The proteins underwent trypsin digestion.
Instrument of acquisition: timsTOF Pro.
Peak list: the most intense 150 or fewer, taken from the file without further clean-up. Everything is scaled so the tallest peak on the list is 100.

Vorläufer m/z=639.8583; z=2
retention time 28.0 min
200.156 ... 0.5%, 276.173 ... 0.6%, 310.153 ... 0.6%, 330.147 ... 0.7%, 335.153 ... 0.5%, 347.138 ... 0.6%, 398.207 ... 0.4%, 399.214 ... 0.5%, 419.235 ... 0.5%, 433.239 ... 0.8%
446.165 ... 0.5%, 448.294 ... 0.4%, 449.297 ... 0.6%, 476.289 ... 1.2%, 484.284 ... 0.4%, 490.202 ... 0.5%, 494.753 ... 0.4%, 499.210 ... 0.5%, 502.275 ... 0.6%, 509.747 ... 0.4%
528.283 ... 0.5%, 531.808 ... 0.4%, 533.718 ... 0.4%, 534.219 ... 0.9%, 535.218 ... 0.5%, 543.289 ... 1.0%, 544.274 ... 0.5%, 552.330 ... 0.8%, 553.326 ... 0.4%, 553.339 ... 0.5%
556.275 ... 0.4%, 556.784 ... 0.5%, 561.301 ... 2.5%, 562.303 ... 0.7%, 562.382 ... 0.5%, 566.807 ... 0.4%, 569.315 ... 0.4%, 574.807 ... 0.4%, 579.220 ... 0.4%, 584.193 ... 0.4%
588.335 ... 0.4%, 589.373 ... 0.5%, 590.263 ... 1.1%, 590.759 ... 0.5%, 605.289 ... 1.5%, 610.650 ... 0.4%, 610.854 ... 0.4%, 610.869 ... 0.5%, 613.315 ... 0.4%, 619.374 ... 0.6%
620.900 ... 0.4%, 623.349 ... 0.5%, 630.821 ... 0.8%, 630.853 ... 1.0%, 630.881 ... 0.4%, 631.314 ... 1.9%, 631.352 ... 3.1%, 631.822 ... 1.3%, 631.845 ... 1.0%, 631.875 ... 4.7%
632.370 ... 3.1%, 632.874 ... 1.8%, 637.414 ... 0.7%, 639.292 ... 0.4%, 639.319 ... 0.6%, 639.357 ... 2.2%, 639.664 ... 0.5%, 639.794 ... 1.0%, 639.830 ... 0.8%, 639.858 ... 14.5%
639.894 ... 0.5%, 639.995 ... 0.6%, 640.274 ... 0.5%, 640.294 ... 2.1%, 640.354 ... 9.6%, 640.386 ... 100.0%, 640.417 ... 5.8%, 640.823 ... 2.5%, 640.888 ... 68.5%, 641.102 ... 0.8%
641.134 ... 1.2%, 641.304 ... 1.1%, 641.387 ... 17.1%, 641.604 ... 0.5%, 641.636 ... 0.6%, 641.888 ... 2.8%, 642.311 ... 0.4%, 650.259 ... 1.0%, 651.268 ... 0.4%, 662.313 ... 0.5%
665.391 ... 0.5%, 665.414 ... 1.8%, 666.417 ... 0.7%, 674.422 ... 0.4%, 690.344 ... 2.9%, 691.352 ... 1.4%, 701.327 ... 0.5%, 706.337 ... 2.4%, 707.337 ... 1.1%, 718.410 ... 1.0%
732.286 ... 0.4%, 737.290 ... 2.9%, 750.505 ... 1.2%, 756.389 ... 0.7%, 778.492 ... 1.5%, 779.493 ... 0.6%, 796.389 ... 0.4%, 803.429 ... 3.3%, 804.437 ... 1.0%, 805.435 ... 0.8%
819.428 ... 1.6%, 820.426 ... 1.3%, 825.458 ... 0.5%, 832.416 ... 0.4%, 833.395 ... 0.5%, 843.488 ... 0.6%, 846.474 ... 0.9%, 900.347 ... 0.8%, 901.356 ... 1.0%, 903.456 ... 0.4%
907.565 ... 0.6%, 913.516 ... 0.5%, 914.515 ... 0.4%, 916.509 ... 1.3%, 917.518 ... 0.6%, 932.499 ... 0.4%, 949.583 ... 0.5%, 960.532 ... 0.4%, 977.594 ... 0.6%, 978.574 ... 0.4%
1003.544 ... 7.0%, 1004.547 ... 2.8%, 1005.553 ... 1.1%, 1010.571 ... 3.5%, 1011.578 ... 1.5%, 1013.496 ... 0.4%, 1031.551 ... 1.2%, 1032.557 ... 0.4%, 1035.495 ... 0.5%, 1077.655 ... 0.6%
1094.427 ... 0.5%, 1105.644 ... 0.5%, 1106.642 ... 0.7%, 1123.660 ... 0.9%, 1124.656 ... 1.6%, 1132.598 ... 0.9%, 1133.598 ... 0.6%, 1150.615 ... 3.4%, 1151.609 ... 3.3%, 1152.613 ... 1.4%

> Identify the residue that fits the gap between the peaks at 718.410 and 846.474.
The spacing of 128.064 matches glutamine (Q), whose residue mass is 128.059.

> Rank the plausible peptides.
KFSLLEQNATK, probability 99%

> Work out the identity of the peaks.
m/z 639.858: precursor++
m/z 1003.544: y9
m/z 1150.615: y10
m/z 1151.609: y10 13C
m/z 803.429: y7
m/z 631.352: precursor-NH3++
m/z 690.344: y6
m/z 1004.547: y9 13C
m/z 561.301: y5
m/z 691.352: y6 13C
m/z 1152.613: y10 13C2
m/z 916.509: y8
m/z 1031.551: b9
m/z 476.289: b4
m/z 1005.553: y9 13C2
m/z 630.853: precursor-H2O++
m/z 804.437: y7 13C
m/z 543.289: y5-H2O
m/z 718.410: b6
m/z 846.474: b7
m/z 1132.598: b10
m/z 433.239: y4
m/z 805.435: y7 13C2
m/z 562.303: y5 13C
m/z 1133.598: b10 13C
m/z 276.173: b2
m/z 502.275: y9++
m/z 917.518: y8 13C
m/z 544.274: y5-NH3
m/z 589.373: b5
m/z 1032.557: b9 13C
m/z 448.294: a4
m/z 566.807: b10++
Looks chimeric with: RLPANLIQAQR [z=2] - b5 552.330, b6 665.414, b7 778.492, b9 977.594, y9 1010.571, b10 1105.644, y10 1123.660